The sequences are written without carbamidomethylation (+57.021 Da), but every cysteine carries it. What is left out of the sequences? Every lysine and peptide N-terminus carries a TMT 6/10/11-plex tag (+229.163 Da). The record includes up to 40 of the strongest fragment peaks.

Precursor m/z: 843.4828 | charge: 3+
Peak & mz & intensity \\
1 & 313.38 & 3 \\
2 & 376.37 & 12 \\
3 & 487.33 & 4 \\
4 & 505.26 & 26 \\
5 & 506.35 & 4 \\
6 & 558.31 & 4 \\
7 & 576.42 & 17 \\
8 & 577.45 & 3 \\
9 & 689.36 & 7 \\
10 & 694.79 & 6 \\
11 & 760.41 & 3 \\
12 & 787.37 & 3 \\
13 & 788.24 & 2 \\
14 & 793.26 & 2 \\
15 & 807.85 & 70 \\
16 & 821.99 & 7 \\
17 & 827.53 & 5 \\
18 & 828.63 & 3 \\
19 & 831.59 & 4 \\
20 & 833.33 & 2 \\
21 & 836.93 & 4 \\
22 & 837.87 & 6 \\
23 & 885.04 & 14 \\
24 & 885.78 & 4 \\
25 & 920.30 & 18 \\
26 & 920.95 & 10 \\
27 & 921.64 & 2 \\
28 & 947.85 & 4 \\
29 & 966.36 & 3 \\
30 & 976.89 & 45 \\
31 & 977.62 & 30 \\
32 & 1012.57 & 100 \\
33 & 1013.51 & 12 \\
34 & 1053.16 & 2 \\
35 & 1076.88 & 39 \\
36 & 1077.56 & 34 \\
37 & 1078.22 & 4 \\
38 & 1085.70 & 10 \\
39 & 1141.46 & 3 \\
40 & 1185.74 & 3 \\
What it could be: {"HPDEPVLLEEPVIAALAEK": "probable"}
Precursor error: -1.5 ppm; Explained intensity: 57%; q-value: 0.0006; Taxon: Sparus aurata
Identified fragments:
376.37	y1+
487.33	y2-H2O+
505.26	y2+
506.35	y2+ isotope
558.31	y3-H2O+
576.42	y3+
577.45	y3+ isotope
689.36	y4+
760.41	y5+
787.37	b5-H2O+
793.26	b12++
831.59	y6+
885.04	b14++
920.30	b15++
976.89	b16++
1012.57	b17++
1076.88	b18++

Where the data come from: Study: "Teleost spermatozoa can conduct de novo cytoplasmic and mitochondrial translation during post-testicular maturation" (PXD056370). Organism(s): Sparus aurata. Proteolysis was carried out with trypsin. MS/MS fragmentation: CID. Expect fragment mass errors of up to 0.5 m/z.